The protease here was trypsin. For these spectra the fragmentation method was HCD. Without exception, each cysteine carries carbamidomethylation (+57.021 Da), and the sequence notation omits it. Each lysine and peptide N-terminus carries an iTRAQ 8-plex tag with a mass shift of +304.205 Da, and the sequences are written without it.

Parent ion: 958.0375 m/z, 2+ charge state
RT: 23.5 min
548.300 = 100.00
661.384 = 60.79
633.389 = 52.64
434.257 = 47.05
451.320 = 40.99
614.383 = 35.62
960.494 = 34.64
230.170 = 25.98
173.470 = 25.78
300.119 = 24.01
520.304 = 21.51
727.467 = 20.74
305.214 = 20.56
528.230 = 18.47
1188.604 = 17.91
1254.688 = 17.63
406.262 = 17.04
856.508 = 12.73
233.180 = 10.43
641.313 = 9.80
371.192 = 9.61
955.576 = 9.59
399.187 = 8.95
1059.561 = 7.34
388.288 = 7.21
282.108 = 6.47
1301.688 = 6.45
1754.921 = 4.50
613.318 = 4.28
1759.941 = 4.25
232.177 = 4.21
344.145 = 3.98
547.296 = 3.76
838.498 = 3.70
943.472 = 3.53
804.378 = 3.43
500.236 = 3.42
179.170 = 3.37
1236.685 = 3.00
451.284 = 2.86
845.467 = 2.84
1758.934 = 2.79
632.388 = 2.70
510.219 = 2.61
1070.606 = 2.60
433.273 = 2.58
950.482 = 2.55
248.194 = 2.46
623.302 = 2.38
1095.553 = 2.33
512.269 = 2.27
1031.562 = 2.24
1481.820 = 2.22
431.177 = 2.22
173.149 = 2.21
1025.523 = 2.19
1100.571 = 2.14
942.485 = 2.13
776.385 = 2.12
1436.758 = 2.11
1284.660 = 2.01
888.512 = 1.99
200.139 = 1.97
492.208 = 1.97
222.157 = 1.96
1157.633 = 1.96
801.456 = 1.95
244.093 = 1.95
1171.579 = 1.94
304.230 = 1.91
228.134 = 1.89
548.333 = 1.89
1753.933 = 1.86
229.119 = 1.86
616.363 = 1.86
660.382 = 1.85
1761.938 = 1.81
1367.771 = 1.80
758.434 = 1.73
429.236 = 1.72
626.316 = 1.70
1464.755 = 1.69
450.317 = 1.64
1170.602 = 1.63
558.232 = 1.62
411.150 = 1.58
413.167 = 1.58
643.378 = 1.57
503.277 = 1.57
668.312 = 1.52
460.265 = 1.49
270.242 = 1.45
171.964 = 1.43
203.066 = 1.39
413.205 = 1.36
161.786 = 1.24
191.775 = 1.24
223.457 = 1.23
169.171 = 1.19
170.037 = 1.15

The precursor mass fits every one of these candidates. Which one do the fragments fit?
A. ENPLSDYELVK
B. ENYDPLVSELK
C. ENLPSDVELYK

C, ENLPSDVELYK. Count the b and y ions that match: 12 for A, 6 for B and 20 for C.

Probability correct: 99%
Identified fragments:
y1 451.320
y2 614.383
y3 727.467
y4 856.508
y5 955.576
y6 1070.606
y7 1157.633
y8 1254.688
y9 1367.771
y10 1481.820
b1 434.257
b2 548.300
b3 661.384
b4 758.434
b5 845.467
b6 960.494
b7 1059.561
b8 1188.604
b9 1301.688
b10 1464.755
y4-H2O 838.498
y8-H2O 1236.685
b3-H2O 643.378
b6-H2O 942.485
b6-NH3 943.472
b8-H2O 1170.602
b8-NH3 1171.579
b9-NH3 1284.660
a1 406.262
a2 520.304
a3 633.389
a7 1031.562
a10 1436.758
internal-NL-CO 200.139
internal-SD 203.066
internal-NL 228.134
internal-VE 229.119
internal-PSD-H2O 282.108
internal-PSD 300.119
internal-DVE 344.145
internal-PSDV 399.187
internal-LPSD 413.205
internal-SDVE 431.177
internal-PSDVE 528.230
internal-PSDVEL 641.313
tag ion 305.214